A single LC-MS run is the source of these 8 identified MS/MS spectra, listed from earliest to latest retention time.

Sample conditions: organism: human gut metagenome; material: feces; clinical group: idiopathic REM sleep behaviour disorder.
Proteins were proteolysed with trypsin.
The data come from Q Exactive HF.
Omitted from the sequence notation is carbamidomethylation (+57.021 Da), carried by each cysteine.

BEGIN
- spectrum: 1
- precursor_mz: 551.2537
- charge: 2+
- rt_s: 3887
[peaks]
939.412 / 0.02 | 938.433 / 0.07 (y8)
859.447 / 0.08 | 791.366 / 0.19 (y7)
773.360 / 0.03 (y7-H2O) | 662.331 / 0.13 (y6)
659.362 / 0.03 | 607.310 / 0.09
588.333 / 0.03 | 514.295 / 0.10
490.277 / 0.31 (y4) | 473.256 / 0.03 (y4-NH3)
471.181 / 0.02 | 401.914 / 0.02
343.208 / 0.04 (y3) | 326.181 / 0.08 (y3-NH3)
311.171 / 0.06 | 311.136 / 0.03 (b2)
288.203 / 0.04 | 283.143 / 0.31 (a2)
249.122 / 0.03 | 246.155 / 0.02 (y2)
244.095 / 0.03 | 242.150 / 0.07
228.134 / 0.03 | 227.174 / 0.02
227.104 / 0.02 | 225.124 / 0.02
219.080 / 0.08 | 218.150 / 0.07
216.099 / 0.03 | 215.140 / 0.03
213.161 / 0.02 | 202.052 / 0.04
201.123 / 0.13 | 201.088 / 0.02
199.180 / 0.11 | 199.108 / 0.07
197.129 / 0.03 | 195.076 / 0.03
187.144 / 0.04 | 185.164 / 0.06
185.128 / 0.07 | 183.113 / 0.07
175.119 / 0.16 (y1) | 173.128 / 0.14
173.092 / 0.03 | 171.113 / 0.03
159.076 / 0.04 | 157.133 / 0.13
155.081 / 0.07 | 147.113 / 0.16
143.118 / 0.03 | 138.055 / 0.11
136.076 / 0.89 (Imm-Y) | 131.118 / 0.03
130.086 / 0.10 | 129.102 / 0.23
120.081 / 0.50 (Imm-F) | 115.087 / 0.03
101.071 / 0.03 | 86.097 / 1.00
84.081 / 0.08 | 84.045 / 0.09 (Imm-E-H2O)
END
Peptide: YFEGDFPAR (99%)

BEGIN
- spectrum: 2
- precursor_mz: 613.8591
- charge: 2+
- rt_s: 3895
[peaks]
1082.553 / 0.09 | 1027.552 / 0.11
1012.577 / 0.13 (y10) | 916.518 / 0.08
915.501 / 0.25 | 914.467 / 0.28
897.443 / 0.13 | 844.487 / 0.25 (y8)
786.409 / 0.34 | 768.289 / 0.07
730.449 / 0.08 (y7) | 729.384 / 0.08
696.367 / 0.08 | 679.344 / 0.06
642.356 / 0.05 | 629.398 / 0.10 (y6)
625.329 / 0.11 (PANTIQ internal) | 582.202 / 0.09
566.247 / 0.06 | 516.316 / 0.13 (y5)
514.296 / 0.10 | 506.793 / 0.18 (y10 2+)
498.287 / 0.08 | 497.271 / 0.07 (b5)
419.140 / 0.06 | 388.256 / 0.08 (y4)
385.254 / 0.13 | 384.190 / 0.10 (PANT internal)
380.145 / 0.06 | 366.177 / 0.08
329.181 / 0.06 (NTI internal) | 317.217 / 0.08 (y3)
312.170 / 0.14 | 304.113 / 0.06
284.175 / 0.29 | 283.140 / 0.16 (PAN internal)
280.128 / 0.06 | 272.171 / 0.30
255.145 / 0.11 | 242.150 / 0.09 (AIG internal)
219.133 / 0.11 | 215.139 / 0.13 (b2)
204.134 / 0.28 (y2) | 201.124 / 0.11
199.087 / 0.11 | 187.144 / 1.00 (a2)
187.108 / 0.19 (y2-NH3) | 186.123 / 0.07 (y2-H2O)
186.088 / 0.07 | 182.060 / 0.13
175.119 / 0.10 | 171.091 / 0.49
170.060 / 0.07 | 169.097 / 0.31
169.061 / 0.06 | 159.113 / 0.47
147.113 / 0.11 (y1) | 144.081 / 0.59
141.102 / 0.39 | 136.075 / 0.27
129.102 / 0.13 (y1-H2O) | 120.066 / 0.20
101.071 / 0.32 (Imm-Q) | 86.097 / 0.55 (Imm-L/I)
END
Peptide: TIPANTIQAIGK (99%)

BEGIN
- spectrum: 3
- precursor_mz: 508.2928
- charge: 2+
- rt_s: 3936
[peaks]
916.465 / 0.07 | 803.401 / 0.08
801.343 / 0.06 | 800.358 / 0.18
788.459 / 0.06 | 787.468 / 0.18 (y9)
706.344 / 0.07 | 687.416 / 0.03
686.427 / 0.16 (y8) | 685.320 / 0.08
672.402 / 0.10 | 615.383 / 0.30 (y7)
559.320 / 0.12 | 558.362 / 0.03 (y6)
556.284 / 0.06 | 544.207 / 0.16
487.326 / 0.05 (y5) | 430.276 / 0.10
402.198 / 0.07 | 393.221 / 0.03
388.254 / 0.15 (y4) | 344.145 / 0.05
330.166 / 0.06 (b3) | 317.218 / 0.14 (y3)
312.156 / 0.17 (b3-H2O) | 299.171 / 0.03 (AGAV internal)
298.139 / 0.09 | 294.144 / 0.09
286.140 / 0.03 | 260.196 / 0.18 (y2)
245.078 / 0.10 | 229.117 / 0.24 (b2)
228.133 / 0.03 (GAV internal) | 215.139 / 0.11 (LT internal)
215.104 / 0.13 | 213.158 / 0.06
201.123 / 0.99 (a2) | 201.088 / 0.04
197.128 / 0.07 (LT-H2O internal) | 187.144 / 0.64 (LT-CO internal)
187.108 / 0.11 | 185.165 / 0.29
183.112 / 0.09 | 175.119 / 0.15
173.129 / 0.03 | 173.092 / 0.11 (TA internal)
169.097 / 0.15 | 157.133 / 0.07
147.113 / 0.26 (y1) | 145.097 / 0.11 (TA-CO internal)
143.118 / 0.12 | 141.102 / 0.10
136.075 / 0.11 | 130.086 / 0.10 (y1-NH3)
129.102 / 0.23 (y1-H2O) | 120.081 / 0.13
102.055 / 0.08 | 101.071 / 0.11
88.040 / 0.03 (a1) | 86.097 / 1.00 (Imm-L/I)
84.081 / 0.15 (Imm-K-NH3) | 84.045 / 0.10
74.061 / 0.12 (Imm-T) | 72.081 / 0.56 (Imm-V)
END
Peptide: DLTAGAVAGLK (99%)

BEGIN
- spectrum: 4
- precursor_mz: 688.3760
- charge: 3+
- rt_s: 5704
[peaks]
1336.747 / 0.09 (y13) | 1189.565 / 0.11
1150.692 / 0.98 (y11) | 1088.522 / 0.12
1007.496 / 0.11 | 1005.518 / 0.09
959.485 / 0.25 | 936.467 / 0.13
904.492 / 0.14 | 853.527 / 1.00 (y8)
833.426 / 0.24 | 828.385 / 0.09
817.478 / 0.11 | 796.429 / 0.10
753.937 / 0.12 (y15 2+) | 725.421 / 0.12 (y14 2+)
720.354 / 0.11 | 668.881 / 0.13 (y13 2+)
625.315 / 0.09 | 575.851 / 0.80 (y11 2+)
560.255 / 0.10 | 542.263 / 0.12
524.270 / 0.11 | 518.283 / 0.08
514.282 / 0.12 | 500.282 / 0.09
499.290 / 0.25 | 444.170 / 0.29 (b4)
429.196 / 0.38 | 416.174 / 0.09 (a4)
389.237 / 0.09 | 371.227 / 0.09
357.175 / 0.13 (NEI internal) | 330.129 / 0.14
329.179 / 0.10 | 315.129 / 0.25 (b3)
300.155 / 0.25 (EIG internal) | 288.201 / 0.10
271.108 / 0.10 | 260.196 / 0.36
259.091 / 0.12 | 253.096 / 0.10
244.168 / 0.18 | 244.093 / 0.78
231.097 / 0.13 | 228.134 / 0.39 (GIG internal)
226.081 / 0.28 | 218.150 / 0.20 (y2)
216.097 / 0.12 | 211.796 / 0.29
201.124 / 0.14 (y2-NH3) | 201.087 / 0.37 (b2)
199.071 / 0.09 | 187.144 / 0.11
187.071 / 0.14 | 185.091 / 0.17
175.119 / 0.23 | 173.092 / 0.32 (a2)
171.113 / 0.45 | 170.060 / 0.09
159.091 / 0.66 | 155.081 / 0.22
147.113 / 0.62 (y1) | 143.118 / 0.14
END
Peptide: AENEIGIGEPSLPSRPVVAK (99%)

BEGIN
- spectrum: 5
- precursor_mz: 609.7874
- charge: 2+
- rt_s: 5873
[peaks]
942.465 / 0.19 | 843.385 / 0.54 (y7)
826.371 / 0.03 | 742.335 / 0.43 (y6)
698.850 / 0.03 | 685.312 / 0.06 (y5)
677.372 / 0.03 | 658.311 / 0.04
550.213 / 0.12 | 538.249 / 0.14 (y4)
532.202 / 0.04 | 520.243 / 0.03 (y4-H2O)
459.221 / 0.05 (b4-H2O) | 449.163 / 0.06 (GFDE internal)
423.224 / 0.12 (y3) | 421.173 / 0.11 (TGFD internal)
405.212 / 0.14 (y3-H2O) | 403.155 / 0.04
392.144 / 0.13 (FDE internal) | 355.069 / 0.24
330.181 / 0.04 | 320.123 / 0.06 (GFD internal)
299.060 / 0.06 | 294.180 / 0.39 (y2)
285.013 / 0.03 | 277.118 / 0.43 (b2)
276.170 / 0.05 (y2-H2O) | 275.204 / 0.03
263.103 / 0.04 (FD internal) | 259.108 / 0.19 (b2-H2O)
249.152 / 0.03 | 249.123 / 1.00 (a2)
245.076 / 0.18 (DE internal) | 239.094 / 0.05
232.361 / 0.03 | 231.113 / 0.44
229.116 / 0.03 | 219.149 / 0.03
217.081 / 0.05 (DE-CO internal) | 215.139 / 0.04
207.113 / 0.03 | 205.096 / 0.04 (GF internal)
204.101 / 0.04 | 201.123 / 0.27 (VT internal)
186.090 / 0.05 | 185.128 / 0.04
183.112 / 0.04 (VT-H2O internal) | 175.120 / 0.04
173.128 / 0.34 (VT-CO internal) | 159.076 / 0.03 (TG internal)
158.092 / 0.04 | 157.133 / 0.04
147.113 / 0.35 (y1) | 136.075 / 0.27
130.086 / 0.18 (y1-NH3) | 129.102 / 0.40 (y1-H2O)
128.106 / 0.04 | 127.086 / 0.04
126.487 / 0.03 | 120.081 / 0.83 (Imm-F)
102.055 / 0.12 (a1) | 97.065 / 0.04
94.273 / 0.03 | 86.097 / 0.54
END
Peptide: EFVTGFDEFK (99%)

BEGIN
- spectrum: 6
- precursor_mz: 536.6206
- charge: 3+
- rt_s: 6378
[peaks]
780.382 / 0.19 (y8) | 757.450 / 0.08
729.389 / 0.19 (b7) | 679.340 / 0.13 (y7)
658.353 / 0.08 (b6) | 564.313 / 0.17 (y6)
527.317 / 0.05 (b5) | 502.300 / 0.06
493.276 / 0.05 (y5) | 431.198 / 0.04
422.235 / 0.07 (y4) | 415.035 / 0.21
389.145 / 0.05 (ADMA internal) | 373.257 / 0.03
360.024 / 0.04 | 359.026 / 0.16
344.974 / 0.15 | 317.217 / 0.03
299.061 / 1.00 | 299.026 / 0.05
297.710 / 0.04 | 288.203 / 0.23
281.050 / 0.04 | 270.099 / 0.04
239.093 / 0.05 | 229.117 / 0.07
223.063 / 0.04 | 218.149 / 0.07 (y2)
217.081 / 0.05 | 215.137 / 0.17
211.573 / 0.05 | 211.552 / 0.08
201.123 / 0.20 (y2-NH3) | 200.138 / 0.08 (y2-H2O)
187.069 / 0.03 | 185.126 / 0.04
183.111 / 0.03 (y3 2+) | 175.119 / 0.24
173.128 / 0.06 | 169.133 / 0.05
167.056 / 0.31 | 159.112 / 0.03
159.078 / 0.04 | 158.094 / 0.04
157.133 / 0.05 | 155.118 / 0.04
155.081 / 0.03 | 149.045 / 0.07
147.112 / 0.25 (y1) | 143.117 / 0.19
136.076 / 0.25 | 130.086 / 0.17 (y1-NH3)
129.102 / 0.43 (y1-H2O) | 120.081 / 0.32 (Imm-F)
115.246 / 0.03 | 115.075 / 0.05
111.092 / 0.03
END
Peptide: KVLADMAVTDAAGFAK (99%)

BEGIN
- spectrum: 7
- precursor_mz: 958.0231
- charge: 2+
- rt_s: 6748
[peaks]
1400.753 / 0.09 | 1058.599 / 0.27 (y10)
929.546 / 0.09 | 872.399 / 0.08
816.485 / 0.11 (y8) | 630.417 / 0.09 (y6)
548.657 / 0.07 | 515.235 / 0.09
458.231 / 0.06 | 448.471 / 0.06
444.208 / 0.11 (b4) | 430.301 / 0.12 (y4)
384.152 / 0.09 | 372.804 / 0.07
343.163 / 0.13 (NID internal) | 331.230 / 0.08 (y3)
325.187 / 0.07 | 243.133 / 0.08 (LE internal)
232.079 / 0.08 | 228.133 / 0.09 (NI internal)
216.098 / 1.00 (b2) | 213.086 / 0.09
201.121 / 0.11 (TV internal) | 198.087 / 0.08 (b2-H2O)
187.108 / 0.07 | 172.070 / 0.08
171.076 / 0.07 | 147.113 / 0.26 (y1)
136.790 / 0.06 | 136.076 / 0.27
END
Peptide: TNIDATQLELADTVVAIK (90%)

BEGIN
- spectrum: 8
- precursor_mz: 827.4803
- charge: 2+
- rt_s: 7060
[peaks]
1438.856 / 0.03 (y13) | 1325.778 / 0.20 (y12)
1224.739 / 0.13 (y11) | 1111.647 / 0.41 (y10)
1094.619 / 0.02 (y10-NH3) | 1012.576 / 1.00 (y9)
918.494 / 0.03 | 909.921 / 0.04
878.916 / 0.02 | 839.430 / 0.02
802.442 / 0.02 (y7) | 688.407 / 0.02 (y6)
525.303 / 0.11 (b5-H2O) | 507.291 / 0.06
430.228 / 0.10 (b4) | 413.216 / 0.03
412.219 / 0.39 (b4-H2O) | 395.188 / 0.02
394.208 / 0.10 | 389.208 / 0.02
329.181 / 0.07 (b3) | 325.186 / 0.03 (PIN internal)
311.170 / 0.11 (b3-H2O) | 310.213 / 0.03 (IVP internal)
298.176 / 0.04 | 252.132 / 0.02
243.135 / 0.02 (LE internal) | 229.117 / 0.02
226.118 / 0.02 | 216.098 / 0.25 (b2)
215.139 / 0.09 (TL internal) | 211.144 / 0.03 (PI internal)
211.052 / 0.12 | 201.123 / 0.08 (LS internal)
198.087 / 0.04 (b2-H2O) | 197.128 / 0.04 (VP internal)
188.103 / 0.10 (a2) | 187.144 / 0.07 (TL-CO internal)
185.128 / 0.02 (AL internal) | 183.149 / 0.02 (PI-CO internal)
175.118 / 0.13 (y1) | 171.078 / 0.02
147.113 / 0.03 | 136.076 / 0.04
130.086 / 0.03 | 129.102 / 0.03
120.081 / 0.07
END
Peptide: NTLTIVPINLSALER (99%)